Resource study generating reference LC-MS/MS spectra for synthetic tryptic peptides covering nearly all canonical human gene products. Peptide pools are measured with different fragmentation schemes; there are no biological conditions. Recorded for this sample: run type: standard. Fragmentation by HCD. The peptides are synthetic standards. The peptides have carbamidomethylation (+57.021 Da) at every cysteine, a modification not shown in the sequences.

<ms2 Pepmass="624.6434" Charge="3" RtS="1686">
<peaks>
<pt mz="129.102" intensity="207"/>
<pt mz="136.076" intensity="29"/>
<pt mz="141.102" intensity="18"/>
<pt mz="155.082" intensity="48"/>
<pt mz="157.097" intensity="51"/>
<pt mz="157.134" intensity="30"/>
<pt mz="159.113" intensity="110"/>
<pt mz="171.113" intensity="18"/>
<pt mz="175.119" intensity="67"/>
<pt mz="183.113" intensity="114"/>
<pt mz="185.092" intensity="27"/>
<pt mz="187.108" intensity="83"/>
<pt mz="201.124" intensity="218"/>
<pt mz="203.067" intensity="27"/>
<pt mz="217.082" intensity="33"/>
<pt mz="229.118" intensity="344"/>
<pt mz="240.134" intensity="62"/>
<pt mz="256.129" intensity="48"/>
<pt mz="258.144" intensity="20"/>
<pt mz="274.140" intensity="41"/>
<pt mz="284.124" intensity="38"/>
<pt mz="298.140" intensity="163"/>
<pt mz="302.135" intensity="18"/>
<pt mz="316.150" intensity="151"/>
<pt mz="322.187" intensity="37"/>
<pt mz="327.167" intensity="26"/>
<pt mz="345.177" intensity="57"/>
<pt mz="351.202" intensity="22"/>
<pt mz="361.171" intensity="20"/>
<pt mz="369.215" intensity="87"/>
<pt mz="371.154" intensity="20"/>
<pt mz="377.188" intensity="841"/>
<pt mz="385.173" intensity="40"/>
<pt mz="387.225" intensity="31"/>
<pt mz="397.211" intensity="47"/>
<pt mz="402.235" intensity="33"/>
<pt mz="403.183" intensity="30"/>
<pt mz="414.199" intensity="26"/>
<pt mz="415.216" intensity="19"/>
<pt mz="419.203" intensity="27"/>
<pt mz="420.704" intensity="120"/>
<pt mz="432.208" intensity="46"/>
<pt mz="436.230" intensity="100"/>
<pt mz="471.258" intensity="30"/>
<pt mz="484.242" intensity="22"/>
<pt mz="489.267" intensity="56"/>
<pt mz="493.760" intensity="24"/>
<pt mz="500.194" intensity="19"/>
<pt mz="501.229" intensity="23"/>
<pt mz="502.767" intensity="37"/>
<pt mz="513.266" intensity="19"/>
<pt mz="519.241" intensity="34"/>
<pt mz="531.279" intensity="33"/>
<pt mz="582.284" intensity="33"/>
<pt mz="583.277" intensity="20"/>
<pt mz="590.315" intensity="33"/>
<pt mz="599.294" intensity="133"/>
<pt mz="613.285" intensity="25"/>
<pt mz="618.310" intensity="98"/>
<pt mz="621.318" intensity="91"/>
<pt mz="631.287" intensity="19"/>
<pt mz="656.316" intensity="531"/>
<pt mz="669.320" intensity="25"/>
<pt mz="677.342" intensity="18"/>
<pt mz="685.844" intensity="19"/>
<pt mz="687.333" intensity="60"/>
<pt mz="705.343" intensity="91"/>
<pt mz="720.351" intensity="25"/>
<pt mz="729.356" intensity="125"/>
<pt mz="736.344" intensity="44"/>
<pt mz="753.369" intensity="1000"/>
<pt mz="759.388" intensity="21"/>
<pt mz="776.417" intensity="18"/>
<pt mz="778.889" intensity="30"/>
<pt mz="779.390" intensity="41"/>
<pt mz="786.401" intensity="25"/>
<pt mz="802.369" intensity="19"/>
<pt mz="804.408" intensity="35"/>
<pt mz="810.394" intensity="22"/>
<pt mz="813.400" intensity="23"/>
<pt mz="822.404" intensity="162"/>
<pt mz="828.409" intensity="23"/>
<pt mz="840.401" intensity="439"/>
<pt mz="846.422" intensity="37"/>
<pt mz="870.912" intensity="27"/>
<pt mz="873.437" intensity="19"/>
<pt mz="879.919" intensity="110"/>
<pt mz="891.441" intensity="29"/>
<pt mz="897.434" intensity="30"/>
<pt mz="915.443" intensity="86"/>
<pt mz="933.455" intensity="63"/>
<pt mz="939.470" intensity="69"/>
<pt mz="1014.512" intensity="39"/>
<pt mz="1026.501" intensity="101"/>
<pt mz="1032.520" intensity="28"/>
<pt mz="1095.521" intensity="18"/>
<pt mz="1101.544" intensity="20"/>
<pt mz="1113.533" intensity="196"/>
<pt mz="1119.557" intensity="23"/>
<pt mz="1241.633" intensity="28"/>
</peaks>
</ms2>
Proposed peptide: LDSVSEKSSVSPGYNFR
Confidence in the match: 0.99
Other possibilities: none in contention
Modifications: none
Formula: C81H126N22O29
Precursor error: +1.2 ppm
Explained intensity: 82%
Precursor neutral mass: 1870.908 Da
Residues the ladder does not order: none
What each peak is:
* 175.12 = y1 +R
* 322.19 = y2 +F
* 436.23 = y3 +N
* 599.29 = y4 +Y
* 656.32 = y5 +G
* 753.37 = y6 +P
* 377.19 = y6^2
* 840.40 = y7 +S
* 420.70 = y7^2
* 939.47 = y8 +V
* 1026.50 = y9 +S
* 1113.53 = y10 +S
* 1241.63 = y11 +K
* 621.32 = y11^2
* 685.84 = y12^2 +E
* 729.36 = y13^2 +S
* 778.89 = y14^2 +V
* 822.40 = y15^2 +S
* 879.92 = y16^2 +D
* 229.12 = b2 +LD
* 316.15 = b3 +S
* 415.22 = b4 +V
* 759.39 = b7 +SEK
* 846.42 = b8 +S
* 933.46 = b9 +S
* 1032.52 = b10 +V
* 1119.56 = b11 +S
* 419.20 = y3-NH3
* 736.34 = y6-NH3
* 1095.52 = y10-H2O
* 720.35 = y13-H2O^2
* 813.40 = y15-H2O^2
* 870.91 = y16-H2O^2
* 298.14 = b3-H2O
* 397.21 = b4-H2O
* 484.24 = b5-H2O
* 613.29 = b6-H2O
* 828.41 = b8-H2O
* 915.44 = b9-H2O
* 1014.51 = b10-H2O
* 1101.54 = b11-H2O
* 201.12 = a2
* 387.23 = a4
* 155.08 = internal PG
* 157.10 = internal SP-CO
* 159.11 = internal SV-CO
* 185.09 = internal SP
* 187.11 = internal SV
* 203.07 = internal DS
* 217.08 = internal SE
* 240.13 = internal EK-H2O
* 256.13 = internal SVS-H2O
* 258.14 = internal EK
* 274.14 = internal SVS
* 284.12 = internal DSV-H2O
* 302.14 = internal DSV
* 327.17 = internal SEK-H2O
* 345.18 = internal SEK
* 361.17 = internal SSVS
* 402.24 = internal KSSV
* 403.18 = internal SVSE
* 432.21 = internal SEKS
* 136.08 = imm(Y)
* 779.39 = y14^2 M+1